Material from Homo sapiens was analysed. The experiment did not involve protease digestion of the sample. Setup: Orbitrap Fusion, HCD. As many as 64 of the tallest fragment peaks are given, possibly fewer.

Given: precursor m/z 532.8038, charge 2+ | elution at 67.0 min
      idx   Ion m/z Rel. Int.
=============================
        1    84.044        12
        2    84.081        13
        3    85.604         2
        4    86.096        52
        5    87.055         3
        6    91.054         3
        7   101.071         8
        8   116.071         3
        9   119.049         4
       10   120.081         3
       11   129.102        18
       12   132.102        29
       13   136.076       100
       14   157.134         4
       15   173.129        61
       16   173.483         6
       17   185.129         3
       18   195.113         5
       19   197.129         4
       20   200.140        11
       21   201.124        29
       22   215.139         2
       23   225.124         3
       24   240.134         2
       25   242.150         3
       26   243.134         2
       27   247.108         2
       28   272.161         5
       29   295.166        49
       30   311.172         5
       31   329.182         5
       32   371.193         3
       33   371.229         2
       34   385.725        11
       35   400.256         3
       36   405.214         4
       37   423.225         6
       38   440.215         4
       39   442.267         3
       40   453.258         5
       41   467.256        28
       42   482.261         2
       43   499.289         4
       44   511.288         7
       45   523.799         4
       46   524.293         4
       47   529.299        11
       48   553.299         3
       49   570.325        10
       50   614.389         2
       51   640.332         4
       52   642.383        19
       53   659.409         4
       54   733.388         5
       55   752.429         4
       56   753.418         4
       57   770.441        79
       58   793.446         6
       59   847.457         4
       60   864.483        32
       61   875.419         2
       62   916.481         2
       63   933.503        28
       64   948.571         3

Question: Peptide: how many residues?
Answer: It contains 9 residues.

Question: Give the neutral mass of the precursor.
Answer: Take the m/z, subtract 1.00728, multiply what remains by 2, and you get 1063.593 Da.

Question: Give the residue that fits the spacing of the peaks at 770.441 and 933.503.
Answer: The two peaks differ by 163.062; this matches tyrosine (Y), residue mass 163.063.

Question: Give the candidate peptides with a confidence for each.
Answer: SLAKEIQYL
Match probability: 99%

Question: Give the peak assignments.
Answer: 132.10 -> y1+ | 295.17 -> y2+ | 423.23 -> y3+ | 793.45 -> y6+ | 864.48 -> y7+ | 201.12 -> b2+ | 272.16 -> b3+ | 400.26 -> b4+ | 529.30 -> b5+ | 642.38 -> b6+ | 770.44 -> b7+ | 385.73 -> b7++ | 933.50 -> b8+ | 467.26 -> b8++ | 405.21 -> y3-H2O+ | 847.46 -> y7-NH3+ | 511.29 -> b5-H2O+ | 752.43 -> b7-H2O+ | 753.42 -> b7-NH3+ | 916.48 -> b8-NH3+ | 173.13 -> a2+ | 614.39 -> a6+ | 523.80 -> prec-H2O++ | 524.29 -> prec-NH3++ | 157.13 -> LA-CO internal | 185.13 -> LA internal | 200.14 -> AK internal | 215.14 -> EI-CO internal | 225.12 -> EI-H2O internal | 242.15 -> IQ internal | 243.13 -> EI internal | 311.17 -> AKE-H2O internal | 329.18 -> AKE internal | 371.19 -> EIQ internal | 371.23 -> KEI internal | 442.27 -> LAKE internal | 499.29 -> KEIQ internal | 84.04 -> Imm-E-H2O | 84.08 -> Imm-K-NH3 | 86.10 -> Imm-L/I | 101.07 -> Imm-Q | 136.08 -> Imm-Y

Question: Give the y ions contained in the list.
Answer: y1, y2, y3, y6 and y7.

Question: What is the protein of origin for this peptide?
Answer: Cyclic AMP-dependent transcription factor ATF-4 (ATF4, P18848), residues 326 to 334.

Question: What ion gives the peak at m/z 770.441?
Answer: Identity of m/z 770.441: b7+ - the first 7 residues (SLAKEIQ), charge 1+.

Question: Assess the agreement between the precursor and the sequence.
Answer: Error in ppm: +1.6 (calculated m/z 532.8030).